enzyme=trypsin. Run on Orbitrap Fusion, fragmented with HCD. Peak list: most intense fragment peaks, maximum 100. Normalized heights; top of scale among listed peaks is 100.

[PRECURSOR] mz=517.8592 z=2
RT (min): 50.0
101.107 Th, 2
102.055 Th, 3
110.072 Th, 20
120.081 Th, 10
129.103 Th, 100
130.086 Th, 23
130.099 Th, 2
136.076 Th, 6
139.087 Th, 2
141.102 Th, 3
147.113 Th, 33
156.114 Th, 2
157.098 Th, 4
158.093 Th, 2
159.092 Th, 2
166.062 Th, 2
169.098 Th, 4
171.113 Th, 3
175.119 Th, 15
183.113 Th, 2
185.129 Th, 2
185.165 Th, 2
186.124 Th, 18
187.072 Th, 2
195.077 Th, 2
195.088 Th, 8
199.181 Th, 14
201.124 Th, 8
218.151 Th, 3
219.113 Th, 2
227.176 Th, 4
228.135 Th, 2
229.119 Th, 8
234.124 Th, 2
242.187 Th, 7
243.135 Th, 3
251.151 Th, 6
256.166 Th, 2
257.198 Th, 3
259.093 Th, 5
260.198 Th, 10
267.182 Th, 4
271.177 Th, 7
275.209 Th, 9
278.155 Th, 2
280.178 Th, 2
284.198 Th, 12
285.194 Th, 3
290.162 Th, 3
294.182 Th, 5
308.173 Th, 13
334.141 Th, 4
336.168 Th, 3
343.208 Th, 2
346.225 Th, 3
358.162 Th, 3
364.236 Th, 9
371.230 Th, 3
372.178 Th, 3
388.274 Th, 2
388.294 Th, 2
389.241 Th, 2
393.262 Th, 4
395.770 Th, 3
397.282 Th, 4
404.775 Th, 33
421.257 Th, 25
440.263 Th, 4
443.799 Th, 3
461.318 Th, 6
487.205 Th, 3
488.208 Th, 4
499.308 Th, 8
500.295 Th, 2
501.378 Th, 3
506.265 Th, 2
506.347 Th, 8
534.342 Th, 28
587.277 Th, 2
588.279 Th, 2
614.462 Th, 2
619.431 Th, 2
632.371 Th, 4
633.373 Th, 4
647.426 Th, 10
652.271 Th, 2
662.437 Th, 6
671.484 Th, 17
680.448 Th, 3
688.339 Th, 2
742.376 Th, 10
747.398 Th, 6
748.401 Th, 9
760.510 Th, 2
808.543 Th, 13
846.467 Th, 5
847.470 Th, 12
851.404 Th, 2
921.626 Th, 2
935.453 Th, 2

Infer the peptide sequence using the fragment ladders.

The neutral mass calculated from the precursor m/z 517.8592 and charge 2+ is 1033.704 Da.

y ladder, starting at 19.018 for water plus a proton, read from the C-terminus:
y1 147.113: +128.095 = K
y2 275.209: +128.096 = K
y3 388.294: +113.085 = L/I
y4 501.378: +113.084 = L/I
y5 614.462: +113.084 = L/I
y6 671.484: +57.022 = G
y7 808.543: +137.059 = H
y8 921.626: +113.083 = L/I
The whole peptide (MH+) lies 113.09 above the last y ion, matching L/I

b series, N-terminal end first, starting from the mass of a proton (1.007):
b2 227.176: +226.169 = possibly L/I + L/I
b3 364.236: +137.060 = H
b4 421.257: +57.021 = G
b5 534.342: +113.085 = L/I
b6 647.426: +113.084 = L/I
b7 760.510: +113.084 = L/I
Last b ion to MH+ minus water: 256.19 = possibly K + K

ILHGILLKK matches; calculated mass 1033.701 Da. The masses do not tell L from I, so that choice is not read from the ladders.

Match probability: 99%
Fragment assignments:
147.113,y1
275.209,y2
388.294,y3
501.378,y4
614.462,y5
671.484,y6
808.543,y7
404.775,y7 2+
921.626,y8
461.318,y8 2+
227.176,b2
364.236,b3
421.257,b4
534.342,b5
647.426,b6
760.510,b7
129.103,y1-H2O
130.086,y1-NH3
257.198,y2-H2O
346.225,b3-H2O
199.181,a2
393.262,a4
506.347,a5
619.431,a6
284.198,GIL internal
308.173,LHG internal
397.282,GILL internal
101.107,imm K
110.072,imm H